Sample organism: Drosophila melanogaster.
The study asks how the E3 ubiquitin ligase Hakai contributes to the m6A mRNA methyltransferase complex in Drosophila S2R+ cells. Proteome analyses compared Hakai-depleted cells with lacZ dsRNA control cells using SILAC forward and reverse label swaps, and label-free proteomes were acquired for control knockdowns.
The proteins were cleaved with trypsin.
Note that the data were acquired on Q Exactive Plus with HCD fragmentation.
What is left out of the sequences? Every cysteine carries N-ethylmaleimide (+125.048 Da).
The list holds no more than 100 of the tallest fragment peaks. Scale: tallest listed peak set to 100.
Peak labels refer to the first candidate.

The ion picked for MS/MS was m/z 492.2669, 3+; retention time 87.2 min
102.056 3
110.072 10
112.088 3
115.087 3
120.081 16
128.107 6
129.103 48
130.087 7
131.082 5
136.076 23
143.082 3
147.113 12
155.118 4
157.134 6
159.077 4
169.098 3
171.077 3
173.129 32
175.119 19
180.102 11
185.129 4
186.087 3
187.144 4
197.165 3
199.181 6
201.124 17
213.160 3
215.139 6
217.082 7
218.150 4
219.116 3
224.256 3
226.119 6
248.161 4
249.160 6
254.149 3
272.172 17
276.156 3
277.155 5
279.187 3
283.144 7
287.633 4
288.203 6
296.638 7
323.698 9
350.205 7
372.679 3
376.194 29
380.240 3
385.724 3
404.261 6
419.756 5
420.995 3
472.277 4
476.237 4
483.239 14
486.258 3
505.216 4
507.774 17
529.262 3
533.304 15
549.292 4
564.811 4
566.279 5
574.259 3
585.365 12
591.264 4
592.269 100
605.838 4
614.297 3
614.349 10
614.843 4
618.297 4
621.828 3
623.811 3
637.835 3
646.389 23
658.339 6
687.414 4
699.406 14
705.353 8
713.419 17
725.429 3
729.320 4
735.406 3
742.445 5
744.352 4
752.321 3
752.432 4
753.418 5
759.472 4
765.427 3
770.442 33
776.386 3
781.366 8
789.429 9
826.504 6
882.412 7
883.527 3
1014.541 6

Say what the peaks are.
175.12 y1 +R, 376.19 y3 +SN, 592.27 y5 +TD, 296.64 y5^2, 705.35 y6 +I, 776.39 y7 +A, 472.28 b4, 585.37 b5 +L, 699.41 b6 +N, 350.21 b6^2, 770.44 b7 +A, 385.72 b7^2, 883.53 b8 +I, 574.26 y5-H2O, 287.63 y5-H2O^2, 752.43 b7-H2O, 753.42 b7-NH3, 742.45 a7, 102.06 E immonium, 112.09 R-NH3 immonium

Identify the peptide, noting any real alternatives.
KIETLNAITDSNR (prob. 0.99)
Looks chimeric with: VGLKSEVILETKR, charge 3, m/z 491.30; its peaks: 404.26 y3, 533.30 y4, 614.35 b6, 646.39 y5, 713.42 b7, 759.47 y6, 826.50 b8